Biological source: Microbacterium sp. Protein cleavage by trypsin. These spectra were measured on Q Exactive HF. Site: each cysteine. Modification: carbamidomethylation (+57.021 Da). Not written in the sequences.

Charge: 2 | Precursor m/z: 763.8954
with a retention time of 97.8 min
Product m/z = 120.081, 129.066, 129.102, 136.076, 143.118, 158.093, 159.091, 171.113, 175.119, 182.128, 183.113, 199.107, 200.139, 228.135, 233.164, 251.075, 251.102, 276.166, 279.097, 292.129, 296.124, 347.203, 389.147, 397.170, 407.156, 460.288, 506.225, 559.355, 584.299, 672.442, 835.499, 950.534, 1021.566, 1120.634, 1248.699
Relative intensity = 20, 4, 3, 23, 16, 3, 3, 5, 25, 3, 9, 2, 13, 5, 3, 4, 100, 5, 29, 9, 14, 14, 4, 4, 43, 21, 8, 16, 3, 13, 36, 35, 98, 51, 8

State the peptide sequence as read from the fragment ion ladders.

A neutral mass of 1525.776 Da follows from the precursor at m/z 763.8954 with charge 2+.

The y-ion series, read from the C-terminus, with a start of 19.018 (water plus a proton):
y1 175.119: +156.101 = R
y2 276.166: +101.047 = T
y3 347.203: +71.037 = A
y4 460.288: +113.085 = L/I
y5 559.355: +99.067 = V
y6 672.442: +113.087 = L/I
y7 835.499: +163.057 = Y
y8 950.534: +115.035 = D
y9 1021.566: +71.032 = A
y10 1120.634: +99.068 = V
y11 1248.699: +128.065 = Q
Difference between MH+ and the last y ion: 278.08 = possibly D + Y, or M + M(+15.99)

The b series is read from the N-terminus and starts from a proton (1.007):
b2 279.097: +278.090 = possibly D + Y, or F + M, or M + M(+15.99)
b3 407.156: +128.059 = Q
b4 506.225: +99.069 = V

That gives (278.090 Da)QVADYLVLATR; these steps do not settle the rest. Mass does not tell L from I, so L stands for either.

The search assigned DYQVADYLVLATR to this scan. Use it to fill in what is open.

278.090 Da is DY, whose residues add up to 278.090.
Its calculated mass is 1525.778 Da, and the precursor gives 1525.776.

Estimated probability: 99%
Ion assignments: y1 175.119, y2 276.166, y3 347.203, y4 460.288, y5 559.355, y6 672.442, y7 835.499, y8 950.534, y9 1021.566, y10 1120.634, y11 1248.699, b2 279.097, b3 407.156, b4 506.225, y1-NH3 158.093, b3-H2O 389.147, a2 251.102, VA-CO internal 143.118, VA internal 171.113, QV-CO internal 200.139, QV internal 228.135, YQ internal 292.129, immonium Y 136.076